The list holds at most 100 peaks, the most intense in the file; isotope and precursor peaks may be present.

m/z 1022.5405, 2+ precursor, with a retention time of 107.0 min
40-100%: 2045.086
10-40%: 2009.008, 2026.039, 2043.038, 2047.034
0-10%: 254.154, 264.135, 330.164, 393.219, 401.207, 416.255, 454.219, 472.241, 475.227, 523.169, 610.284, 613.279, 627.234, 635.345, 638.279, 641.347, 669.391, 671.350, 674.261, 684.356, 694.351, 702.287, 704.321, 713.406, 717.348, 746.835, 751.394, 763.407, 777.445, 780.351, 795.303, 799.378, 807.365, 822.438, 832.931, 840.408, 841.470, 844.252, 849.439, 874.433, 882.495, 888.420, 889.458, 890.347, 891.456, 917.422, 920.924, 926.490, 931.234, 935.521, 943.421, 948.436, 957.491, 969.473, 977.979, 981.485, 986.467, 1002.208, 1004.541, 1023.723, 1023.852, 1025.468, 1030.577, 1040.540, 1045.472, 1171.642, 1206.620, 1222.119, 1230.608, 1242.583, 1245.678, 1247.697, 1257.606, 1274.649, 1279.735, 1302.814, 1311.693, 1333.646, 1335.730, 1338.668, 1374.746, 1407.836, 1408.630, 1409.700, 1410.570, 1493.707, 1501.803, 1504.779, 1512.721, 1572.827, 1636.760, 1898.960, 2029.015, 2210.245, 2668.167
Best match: TEVAAAQQQLLQQLEFAR
Probability: 0.90
Not ruled out: none close
Modified residues: none
Formula: C89H146N26O29
Theoretical neutral mass: 2043.0749 Da
Precursor mass error: -4.1 ppm
Matched intensity: 14%
Bond coverage: 10 of 17
Observed mass: 2043.066 Da
Peptide ends: one end was not made by the enzyme
Peaks accounted for: 330.16 [b3]; 393.22 [y3]; 401.21 [b4]; 454.22 [b5-H2O]; 472.24 [b5]; 635.35 [y5]; 751.39 [y12^2]; 763.41 [y6]; 799.38 [b8]; 822.44 [y14^2]; 849.44 [y15-NH3^2]; 874.43 [y7-NH3]; 891.46 [y7]; 1004.54 [y8]; 1040.54 [b10]; 1245.68 [y10]; 1409.70 [b13]; 1501.80 [y12]; 1504.78 [b14-H2O]; 1572.83 [y13]

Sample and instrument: Organism(s): Homo sapiens. Proteolytic enzyme: trypsin. Instrument for these spectra: timsTOF Pro 2.